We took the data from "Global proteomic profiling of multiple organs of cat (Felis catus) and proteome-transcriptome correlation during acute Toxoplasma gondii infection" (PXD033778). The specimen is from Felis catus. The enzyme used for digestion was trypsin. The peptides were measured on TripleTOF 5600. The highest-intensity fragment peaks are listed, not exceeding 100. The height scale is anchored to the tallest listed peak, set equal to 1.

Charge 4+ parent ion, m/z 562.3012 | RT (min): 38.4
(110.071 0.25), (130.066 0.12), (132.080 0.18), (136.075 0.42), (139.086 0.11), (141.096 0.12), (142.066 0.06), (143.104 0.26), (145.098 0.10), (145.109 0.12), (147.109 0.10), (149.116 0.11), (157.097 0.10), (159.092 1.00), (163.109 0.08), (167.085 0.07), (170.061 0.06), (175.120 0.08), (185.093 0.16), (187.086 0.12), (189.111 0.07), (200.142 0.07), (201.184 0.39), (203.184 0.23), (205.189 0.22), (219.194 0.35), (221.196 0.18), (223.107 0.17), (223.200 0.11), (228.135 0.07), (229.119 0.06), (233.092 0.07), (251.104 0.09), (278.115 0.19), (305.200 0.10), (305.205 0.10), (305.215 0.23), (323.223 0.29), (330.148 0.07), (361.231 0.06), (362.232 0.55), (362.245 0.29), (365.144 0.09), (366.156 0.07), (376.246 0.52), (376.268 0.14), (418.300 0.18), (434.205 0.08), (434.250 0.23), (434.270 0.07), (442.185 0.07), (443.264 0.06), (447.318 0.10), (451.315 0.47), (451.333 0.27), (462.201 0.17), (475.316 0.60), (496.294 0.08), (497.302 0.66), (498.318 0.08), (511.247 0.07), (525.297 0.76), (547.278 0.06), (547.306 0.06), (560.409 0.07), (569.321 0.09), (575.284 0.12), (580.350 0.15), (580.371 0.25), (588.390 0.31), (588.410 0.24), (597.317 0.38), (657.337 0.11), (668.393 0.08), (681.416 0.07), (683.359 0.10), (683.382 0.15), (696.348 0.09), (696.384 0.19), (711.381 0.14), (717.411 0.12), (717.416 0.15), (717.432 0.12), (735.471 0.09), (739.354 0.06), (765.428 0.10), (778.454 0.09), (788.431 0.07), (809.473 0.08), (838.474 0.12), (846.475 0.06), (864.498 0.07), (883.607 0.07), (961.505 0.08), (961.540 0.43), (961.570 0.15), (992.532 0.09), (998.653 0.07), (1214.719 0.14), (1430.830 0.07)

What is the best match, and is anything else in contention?
[iTRAQ8plex]-GYWPSYNIPFHEK[iTRAQ8plex]
Estimated confidence: 0.99
Other possibilities: none

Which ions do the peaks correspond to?
m/z 159.092: immonium W
m/z 525.297: b2
m/z 497.302: a2
m/z 362.232: b1
m/z 451.315: y1
m/z 961.540: y5
m/z 136.075: immonium Y
m/z 110.071: immonium H
m/z 580.371: y2
m/z 305.215: tag ion
m/z 462.201: internal-PSYN
m/z 717.416: y3
m/z 683.382: a3
m/z 711.381: b3
m/z 575.284: internal-PSYNI
m/z 365.144: internal-SYN
m/z 864.498: y4
m/z 846.475: y4-H2O

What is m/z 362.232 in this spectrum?
m/z 362.232 is labelled b1, which refers to the first residue (G), charge 1+.

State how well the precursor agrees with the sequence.
Using the theoretical m/z of 562.3018, one obtains an error of -1.1 ppm.

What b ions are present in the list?
b1, b2 and b3.